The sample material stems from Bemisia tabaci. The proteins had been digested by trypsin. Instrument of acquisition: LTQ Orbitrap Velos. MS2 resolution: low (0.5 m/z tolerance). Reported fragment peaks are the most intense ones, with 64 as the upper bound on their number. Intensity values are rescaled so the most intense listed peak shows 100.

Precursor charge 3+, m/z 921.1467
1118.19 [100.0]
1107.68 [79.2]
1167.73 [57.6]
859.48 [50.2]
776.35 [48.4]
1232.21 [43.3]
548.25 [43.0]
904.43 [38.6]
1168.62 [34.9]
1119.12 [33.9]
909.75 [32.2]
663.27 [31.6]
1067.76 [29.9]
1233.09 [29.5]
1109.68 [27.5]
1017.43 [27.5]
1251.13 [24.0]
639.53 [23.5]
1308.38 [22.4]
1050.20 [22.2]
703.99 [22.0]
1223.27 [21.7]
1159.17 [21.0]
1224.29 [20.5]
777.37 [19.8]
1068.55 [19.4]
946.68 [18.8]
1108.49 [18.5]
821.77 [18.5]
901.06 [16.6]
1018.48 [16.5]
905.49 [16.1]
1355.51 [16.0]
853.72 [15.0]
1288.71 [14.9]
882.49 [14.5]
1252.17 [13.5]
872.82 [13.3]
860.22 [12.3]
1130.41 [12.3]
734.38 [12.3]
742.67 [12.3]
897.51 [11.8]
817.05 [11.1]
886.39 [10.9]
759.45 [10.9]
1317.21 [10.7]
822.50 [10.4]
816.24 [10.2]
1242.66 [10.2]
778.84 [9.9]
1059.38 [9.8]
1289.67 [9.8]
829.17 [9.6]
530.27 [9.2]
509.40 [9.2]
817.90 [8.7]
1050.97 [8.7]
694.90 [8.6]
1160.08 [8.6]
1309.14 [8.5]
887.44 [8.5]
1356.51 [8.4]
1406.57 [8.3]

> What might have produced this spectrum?
* ANLEVTNQKEIDEFLLKLDGTENK (99%)

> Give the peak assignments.
y19²⁺ (1118.19); b19²⁺ (1107.68); y20²⁺ (1167.73); y22³⁺ (859.48); y7 (776.35); y21²⁺ (1232.21); y5 (548.25); y8 (904.43); y6 (663.27); y18²⁺ (1067.76); y9 (1017.43); b22²⁺ (1251.13); y11²⁺ (639.53); b23²⁺ (1308.38); b18²⁺ (1050.20); y12²⁺ (703.99); y7+i (777.37); y16²⁺ (946.68); y9+i (1018.48); y8+i (905.49); y22²⁺ (1288.71); y15²⁺ (882.49); y8-H2O (886.39); y5-H2O (530.27); y9²⁺ (509.40)